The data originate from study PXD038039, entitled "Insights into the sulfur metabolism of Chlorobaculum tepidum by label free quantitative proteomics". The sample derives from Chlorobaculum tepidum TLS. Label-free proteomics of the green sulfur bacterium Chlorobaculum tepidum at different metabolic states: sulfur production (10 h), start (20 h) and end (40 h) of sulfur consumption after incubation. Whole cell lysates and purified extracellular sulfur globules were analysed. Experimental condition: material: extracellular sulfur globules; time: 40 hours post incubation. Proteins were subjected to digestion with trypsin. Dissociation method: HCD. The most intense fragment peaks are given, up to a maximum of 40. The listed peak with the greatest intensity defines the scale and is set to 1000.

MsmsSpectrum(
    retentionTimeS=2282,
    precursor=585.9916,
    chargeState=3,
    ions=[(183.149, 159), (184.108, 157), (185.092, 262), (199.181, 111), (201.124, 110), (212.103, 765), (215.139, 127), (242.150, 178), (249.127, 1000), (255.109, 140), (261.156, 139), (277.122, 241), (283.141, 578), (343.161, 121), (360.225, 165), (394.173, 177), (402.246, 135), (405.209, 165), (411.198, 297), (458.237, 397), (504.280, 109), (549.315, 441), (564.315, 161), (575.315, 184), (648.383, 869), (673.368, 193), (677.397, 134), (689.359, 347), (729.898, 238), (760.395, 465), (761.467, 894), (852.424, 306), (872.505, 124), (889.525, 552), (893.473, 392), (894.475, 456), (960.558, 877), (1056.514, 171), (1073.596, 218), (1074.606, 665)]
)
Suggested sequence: SPINGTIISLSSKPGER (0.90)
PTMs: none
Calculated mass: 1754.9527 Da
Share of listed intensity explained: 13%
Bond coverage: 6 of 16
Protein: Membrane fusion efflux protein, putative (CT1348, Q8KCR5)
Residues: 192-208
Order taken from the database: S1-P2, N4-I7, I8-L10, S12-K13, P14-R17
Fragment annotation: {"b2": 185.092, "y4": 458.237, "y6": 673.368, "y14²⁺": 729.898, "y7": 760.395, "y10": 1073.596}
Probable co-eluting peptide: LGFYNAVTER [z=2] - y3 405.209, y4 504.280, y5 575.315, y6 689.359, y7 852.424, y9 1056.514